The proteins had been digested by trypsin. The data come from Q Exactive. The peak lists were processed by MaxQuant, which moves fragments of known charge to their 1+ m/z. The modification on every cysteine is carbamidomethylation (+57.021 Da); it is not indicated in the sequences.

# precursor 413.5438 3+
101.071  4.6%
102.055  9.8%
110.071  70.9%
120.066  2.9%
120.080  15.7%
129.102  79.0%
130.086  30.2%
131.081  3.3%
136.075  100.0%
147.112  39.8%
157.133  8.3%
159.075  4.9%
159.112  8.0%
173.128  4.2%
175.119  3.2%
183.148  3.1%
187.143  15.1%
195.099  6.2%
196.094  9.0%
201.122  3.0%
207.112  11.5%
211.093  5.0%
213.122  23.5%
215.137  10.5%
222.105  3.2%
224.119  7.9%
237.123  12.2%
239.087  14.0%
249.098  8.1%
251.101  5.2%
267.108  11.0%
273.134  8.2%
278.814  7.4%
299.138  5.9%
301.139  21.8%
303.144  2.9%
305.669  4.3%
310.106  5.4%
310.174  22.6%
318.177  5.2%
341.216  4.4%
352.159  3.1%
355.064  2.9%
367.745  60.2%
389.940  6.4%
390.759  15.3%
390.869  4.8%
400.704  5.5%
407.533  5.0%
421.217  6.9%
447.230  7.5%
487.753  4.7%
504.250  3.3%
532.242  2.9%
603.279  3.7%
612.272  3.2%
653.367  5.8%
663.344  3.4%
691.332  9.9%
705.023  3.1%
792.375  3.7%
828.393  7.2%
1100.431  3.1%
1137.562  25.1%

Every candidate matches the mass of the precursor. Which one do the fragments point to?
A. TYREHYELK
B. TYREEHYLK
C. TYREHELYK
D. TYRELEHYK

Answer: D
Number of matched b and y ions: 4 for A, 4 for B, 5 for C and 8 for D.

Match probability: 99%
Peak identities: Imm-Y 136.075, y1-18 129.102, Imm-H 110.071, y1 147.112, y1-17 130.086, y8 1137.562, y2 310.174, a2 237.123, internal EH 267.108, Imm-E 102.055, internal EH-18 249.098, y3^2 224.119, y3 447.230, b3 421.217, parent-18^3 407.533, y7^2 487.753, b5 663.344, b4-18 532.242